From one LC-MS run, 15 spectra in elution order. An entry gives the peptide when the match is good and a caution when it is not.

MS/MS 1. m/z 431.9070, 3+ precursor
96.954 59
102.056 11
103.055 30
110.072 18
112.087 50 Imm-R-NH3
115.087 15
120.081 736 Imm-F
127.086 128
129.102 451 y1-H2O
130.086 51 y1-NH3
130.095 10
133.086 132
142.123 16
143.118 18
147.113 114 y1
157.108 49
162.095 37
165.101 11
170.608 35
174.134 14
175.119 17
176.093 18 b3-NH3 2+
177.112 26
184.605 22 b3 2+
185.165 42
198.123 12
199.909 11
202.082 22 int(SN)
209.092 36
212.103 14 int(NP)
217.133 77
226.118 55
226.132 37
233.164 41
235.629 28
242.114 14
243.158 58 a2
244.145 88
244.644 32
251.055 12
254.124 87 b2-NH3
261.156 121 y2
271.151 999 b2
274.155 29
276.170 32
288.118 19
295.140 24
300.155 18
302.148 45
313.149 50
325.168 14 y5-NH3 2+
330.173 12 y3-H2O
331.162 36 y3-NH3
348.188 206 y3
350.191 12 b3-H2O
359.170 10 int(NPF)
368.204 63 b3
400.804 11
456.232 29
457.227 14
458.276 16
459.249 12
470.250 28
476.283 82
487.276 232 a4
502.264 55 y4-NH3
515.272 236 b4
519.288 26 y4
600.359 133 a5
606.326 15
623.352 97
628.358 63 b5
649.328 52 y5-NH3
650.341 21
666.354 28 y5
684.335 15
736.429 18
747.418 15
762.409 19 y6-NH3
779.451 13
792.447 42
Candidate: RNPFLFK(carb)SNK
Confidence: 85%

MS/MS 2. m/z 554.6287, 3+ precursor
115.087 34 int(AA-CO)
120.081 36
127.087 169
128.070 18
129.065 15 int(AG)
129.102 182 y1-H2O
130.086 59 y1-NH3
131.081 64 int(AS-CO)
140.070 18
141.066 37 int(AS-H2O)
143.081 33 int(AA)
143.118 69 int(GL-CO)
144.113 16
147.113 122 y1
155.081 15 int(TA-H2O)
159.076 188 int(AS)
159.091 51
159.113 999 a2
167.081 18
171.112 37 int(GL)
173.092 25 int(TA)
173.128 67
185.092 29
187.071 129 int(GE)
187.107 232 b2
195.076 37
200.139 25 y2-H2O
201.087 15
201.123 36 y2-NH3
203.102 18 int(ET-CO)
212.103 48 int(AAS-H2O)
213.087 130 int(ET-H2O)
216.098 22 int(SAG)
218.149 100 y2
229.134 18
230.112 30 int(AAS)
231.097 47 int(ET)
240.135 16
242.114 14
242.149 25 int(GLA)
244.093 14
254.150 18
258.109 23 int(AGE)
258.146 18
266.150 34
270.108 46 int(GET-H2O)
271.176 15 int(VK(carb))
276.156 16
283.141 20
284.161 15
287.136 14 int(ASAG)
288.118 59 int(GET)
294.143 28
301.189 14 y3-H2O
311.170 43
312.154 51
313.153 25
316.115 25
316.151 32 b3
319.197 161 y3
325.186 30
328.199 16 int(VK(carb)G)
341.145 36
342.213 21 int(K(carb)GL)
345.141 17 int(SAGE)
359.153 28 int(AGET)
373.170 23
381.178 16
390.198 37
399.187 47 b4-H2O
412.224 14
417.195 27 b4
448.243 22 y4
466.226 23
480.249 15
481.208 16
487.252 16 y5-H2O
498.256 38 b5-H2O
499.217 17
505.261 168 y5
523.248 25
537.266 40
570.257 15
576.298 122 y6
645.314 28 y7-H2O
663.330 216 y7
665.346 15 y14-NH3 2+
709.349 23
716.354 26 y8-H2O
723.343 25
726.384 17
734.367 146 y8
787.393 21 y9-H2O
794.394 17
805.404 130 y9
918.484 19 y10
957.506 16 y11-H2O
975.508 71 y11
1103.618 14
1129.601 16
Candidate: SVETVK(carb)GLAASAGETAK
Confidence: 90%

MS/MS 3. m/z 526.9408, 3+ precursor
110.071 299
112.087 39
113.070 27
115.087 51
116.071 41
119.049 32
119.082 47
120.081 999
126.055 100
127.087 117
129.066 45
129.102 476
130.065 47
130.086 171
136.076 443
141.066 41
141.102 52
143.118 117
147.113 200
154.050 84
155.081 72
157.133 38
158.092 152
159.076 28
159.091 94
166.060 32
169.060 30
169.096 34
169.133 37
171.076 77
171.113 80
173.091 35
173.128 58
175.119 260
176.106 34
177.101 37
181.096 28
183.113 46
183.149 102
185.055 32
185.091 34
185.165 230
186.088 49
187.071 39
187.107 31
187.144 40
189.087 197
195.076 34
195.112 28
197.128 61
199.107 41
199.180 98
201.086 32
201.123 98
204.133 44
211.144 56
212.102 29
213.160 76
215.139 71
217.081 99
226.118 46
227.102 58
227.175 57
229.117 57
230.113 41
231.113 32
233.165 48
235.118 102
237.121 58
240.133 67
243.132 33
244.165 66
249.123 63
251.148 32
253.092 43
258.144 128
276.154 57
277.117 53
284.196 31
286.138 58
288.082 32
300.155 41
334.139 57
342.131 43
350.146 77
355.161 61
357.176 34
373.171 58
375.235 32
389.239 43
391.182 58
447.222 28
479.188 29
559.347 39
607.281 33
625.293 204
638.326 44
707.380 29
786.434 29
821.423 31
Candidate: no peptide assigned

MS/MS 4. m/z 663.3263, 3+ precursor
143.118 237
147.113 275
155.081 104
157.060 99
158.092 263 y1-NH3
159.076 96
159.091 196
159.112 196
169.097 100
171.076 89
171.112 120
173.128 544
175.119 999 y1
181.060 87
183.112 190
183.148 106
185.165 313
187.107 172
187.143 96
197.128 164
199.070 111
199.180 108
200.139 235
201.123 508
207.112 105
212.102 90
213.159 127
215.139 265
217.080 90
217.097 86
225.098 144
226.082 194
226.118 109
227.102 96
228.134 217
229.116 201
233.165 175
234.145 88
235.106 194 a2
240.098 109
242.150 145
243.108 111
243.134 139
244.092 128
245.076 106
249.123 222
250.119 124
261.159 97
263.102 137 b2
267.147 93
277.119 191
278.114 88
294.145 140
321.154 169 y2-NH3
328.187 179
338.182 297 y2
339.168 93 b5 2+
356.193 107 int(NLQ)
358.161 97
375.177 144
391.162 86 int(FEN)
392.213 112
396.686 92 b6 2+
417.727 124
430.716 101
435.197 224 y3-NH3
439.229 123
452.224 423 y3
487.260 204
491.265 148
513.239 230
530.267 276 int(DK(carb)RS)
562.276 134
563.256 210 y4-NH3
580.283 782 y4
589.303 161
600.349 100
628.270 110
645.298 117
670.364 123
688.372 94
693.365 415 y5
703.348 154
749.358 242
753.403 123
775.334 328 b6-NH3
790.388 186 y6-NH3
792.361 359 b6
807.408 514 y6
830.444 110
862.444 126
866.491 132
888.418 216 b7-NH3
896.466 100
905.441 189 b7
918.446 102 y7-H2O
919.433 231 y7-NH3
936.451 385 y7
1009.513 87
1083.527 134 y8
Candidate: FDK(carb)RSDLFENLQNYR
Confidence: 90%

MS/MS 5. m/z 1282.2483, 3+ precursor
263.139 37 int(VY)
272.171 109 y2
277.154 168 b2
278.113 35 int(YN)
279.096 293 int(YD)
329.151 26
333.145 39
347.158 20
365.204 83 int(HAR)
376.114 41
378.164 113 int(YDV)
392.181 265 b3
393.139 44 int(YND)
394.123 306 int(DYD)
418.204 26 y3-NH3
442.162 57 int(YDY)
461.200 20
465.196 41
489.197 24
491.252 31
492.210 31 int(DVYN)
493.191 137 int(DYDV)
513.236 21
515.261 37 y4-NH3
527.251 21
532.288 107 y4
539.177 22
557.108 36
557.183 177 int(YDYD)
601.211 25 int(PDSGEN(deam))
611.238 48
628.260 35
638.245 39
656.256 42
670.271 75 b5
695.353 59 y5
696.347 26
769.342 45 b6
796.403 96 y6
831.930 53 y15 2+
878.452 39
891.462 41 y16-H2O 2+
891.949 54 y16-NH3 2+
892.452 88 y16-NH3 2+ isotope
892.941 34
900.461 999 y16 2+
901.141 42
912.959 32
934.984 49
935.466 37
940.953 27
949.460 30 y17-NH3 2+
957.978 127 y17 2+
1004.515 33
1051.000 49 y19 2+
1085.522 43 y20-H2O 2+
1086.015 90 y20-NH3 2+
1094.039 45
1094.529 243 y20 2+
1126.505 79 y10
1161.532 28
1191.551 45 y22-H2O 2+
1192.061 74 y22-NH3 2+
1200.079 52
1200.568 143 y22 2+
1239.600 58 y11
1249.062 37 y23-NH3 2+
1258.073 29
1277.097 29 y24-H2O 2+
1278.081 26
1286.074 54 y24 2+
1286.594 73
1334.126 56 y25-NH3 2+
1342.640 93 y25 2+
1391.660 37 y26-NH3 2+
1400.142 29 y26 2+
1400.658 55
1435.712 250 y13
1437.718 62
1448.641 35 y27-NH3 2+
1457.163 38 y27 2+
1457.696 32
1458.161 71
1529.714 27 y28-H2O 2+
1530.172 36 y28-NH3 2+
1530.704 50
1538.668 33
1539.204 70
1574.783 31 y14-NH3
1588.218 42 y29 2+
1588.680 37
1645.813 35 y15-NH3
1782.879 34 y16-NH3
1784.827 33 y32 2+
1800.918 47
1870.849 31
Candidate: IYDYDVYNDLGNPDSGEN(deam)HARPVLGGSETYPYPR
Confidence: 99%

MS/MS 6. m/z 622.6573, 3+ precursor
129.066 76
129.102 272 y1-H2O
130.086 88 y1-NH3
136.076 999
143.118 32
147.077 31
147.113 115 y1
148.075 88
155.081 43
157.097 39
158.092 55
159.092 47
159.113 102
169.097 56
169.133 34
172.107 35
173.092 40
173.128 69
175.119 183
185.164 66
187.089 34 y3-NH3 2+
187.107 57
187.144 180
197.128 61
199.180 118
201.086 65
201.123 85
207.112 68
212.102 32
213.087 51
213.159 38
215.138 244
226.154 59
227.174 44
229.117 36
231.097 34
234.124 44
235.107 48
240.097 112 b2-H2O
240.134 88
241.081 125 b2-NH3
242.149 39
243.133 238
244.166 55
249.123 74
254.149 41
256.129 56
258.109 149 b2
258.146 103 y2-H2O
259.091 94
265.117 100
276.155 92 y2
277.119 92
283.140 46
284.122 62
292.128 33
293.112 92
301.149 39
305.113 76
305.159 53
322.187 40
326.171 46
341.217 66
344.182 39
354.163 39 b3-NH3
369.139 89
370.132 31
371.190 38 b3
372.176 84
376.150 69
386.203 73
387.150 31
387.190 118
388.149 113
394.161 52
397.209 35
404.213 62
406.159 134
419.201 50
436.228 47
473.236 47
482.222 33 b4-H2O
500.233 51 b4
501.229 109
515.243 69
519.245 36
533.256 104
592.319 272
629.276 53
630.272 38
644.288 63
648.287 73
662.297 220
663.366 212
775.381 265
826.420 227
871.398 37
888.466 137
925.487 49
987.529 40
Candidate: QELEVAHKEVAELNQ(deam)K
Confidence: 25%

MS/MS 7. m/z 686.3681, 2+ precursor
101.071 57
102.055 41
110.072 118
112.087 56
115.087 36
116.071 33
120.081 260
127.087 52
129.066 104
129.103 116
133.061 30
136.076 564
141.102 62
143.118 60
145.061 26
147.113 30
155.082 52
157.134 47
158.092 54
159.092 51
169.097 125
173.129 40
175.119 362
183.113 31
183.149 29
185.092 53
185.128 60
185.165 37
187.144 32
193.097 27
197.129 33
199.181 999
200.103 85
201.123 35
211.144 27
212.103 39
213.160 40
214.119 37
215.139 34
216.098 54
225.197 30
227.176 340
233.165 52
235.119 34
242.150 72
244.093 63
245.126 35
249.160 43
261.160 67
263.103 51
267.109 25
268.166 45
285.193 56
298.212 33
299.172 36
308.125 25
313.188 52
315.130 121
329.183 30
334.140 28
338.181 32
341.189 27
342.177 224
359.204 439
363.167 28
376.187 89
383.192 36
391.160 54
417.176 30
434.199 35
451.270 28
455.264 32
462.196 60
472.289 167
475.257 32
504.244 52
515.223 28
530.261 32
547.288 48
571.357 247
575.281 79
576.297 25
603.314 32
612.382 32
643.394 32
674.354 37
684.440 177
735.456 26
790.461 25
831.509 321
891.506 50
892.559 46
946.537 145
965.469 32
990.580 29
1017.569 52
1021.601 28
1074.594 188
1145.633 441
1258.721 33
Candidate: unknown

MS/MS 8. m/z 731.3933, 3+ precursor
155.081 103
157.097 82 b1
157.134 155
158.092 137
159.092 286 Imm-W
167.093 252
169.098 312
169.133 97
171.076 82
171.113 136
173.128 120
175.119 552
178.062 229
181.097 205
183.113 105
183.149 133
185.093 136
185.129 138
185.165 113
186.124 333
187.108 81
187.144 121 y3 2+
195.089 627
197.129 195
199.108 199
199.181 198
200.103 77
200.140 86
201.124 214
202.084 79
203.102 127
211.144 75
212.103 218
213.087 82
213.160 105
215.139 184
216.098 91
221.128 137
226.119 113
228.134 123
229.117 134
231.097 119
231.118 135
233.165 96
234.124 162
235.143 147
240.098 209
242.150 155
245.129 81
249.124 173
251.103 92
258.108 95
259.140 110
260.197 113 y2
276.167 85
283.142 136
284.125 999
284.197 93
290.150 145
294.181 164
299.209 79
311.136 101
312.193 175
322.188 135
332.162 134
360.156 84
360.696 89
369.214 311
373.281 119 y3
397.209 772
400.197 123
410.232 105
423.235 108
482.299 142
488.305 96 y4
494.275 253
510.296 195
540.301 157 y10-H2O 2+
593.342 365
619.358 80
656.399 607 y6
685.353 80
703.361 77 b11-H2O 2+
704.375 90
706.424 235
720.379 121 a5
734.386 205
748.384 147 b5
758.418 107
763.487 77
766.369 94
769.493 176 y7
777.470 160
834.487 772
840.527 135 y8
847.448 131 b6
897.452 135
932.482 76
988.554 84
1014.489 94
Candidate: (cam)-VYKNWVFTEQALPADLIK
Confidence: 30%
Close rivals: VYK(cam)NWVFTEQALPADLIK [5%]
Positional isomers that this scan does not fully resolve.

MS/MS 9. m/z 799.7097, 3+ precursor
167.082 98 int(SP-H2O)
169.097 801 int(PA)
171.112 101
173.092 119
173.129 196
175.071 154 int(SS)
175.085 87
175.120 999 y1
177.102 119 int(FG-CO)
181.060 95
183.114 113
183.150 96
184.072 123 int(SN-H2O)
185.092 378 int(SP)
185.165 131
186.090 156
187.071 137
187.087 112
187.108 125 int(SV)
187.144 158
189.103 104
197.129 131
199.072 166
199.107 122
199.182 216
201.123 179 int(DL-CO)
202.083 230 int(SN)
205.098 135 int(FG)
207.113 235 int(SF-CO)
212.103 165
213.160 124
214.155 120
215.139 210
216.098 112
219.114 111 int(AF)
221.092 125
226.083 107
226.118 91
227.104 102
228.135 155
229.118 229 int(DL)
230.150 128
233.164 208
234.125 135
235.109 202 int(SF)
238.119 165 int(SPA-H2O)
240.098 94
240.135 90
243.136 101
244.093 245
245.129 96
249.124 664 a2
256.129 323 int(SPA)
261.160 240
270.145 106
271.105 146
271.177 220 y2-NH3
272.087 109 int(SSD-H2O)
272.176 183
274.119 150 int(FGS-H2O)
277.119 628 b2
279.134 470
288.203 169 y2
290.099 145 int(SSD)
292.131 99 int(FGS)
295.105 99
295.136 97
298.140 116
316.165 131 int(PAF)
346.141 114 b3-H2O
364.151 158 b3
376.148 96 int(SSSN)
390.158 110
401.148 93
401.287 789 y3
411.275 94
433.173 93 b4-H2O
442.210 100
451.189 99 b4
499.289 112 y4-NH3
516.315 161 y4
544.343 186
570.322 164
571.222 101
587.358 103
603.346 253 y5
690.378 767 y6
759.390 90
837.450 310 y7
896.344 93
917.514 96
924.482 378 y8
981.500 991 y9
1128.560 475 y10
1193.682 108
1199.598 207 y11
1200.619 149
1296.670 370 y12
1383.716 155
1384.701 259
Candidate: FESSSSNSSVSPAFGSFSSDLLR isolated at M+2
Confidence: 98%

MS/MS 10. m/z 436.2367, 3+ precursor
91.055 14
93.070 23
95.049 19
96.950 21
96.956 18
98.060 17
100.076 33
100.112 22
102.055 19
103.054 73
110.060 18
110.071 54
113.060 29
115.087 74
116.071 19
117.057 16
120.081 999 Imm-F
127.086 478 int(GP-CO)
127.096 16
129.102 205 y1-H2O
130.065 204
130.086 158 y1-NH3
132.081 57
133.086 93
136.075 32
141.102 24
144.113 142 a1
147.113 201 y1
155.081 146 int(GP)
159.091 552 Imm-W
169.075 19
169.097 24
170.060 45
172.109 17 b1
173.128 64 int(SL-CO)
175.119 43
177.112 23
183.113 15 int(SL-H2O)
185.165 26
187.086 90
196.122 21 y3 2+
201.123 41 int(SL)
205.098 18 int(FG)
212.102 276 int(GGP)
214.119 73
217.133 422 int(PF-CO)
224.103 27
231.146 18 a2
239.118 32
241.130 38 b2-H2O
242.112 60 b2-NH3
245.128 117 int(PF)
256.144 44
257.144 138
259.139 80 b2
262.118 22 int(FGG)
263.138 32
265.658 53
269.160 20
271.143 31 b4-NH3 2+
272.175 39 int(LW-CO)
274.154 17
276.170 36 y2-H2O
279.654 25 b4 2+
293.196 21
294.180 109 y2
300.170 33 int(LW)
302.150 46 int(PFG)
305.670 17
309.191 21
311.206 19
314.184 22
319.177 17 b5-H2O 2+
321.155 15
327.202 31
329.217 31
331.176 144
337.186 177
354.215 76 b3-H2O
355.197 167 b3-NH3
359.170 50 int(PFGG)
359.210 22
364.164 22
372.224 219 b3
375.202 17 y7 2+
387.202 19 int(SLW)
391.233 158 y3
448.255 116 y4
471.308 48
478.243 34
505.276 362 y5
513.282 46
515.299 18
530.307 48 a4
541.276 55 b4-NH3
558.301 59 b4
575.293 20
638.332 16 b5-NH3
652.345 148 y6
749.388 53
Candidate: (carb)-KSLWPFGGPFK
Confidence: 70%
Close rivals: K(carb)SLWPFGGPFK [15%]
Positional isomers that this scan does not fully resolve.

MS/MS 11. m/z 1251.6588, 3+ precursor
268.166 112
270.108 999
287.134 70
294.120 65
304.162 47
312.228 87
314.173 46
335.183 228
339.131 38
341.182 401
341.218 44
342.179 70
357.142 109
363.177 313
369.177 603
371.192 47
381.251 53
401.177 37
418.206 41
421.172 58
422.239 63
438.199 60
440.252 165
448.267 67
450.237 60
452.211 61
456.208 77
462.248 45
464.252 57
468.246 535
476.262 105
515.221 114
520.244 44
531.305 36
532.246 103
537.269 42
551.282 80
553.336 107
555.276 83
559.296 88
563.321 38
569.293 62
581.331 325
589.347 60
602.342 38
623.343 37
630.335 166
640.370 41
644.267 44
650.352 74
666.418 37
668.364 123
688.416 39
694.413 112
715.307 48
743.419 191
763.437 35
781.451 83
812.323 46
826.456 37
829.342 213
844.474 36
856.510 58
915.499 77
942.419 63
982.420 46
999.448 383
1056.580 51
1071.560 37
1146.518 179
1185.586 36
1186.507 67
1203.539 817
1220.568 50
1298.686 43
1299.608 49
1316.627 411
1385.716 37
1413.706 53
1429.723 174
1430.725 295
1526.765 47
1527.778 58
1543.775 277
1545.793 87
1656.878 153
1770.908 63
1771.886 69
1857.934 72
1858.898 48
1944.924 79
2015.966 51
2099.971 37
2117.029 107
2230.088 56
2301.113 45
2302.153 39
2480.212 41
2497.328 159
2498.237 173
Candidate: no peptide assigned

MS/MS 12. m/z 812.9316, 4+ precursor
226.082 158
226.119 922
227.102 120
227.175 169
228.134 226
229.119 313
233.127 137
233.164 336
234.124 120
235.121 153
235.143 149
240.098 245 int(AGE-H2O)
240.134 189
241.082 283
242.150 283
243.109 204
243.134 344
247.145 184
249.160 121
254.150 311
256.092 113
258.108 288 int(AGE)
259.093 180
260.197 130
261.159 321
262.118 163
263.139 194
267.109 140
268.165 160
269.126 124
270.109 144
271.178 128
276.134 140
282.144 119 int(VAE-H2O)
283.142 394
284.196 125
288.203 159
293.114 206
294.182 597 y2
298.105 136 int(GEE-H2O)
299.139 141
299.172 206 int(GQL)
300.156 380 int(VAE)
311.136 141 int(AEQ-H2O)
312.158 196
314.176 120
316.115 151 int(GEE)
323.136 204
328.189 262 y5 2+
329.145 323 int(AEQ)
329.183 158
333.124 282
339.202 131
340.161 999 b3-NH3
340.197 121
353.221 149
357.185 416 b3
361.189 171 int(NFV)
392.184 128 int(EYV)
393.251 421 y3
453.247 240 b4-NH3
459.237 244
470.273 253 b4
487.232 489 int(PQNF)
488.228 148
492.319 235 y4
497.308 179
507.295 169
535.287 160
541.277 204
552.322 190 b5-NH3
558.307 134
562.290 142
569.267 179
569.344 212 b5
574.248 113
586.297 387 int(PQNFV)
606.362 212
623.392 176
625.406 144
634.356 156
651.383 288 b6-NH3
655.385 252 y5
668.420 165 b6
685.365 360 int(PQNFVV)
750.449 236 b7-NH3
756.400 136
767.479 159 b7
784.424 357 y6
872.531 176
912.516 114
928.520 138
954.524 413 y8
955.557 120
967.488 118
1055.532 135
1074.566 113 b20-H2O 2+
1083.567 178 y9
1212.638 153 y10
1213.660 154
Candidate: K(carb)GQLVVVPQNFVVAEQAGEEEGLEYVVFK
Confidence: 40%

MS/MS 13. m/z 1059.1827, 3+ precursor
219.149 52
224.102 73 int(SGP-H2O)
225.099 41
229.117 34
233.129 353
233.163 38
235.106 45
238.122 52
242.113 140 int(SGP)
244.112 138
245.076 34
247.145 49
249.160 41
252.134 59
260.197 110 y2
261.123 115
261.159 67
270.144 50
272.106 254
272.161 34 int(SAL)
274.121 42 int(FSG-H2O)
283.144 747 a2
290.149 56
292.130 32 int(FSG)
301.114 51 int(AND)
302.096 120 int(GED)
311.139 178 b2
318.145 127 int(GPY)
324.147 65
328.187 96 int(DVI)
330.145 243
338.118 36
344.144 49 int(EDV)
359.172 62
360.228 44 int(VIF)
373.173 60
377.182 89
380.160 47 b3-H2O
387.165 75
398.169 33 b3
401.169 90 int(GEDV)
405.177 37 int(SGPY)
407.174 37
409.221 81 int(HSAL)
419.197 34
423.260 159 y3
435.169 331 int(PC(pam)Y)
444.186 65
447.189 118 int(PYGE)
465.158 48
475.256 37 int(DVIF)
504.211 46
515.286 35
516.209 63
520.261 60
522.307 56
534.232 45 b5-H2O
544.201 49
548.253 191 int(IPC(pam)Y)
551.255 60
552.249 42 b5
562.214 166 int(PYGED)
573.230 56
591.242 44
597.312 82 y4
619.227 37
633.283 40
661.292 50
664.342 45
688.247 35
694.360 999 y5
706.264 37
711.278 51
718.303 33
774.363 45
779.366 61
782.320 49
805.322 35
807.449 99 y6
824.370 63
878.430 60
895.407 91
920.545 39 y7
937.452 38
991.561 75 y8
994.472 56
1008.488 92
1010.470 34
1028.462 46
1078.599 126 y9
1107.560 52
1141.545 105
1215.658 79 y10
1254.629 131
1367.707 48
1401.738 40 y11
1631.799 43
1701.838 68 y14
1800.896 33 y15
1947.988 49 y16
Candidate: YFSGPYGEDVIFVANDWHSALIPC(pam)YLK
Confidence: 90%

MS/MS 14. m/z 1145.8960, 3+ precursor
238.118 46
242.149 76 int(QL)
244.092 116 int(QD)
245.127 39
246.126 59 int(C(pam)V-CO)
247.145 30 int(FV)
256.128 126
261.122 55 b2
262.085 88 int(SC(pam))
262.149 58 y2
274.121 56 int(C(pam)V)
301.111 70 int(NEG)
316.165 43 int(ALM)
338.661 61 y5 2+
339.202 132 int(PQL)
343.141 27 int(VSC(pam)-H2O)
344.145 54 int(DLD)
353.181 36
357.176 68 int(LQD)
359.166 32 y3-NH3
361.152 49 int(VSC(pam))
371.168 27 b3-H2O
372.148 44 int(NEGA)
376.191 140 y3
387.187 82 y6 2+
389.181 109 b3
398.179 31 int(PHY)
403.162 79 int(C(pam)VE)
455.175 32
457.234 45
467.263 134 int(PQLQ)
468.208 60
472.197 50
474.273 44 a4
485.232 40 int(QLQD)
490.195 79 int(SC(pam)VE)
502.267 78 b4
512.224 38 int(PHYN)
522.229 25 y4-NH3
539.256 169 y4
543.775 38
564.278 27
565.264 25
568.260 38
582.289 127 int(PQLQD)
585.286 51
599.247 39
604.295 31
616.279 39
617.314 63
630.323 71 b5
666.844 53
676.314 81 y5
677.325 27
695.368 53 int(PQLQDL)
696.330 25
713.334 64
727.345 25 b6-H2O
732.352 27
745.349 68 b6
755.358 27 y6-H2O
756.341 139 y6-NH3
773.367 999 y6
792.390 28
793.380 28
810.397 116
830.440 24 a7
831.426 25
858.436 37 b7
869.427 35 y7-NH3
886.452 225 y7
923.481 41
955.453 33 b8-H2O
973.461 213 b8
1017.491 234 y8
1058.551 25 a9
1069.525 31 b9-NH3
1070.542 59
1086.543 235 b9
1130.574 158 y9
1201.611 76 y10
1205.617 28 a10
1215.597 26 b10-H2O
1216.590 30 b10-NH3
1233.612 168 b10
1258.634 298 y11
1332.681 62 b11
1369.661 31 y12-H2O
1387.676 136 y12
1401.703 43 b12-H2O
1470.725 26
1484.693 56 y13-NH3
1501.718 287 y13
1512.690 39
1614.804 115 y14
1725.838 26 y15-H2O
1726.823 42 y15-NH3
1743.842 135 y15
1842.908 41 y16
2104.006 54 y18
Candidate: YPQLQDLDLFVSC(pam)VEINEGALMLPHYNSR
Confidence: 75%

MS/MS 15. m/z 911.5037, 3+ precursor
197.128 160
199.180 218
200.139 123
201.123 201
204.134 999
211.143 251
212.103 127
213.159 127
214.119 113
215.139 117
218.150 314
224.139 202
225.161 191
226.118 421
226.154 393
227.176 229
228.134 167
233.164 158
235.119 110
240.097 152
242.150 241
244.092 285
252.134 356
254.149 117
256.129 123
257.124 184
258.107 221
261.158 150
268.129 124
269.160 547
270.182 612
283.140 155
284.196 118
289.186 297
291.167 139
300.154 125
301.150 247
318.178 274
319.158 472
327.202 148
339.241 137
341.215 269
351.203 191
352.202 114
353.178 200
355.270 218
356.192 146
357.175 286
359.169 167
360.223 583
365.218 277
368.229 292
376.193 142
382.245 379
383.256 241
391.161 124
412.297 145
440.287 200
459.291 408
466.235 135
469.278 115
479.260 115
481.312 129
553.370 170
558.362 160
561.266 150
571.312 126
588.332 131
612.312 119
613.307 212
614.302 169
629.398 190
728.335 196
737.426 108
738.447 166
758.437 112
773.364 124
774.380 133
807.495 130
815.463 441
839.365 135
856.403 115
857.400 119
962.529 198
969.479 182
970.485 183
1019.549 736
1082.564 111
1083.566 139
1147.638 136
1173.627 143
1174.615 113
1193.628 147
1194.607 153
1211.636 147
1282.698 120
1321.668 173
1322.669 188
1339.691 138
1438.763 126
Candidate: no reliable match

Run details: Proteolytic enzyme: trypsin. Fragmented by HCD.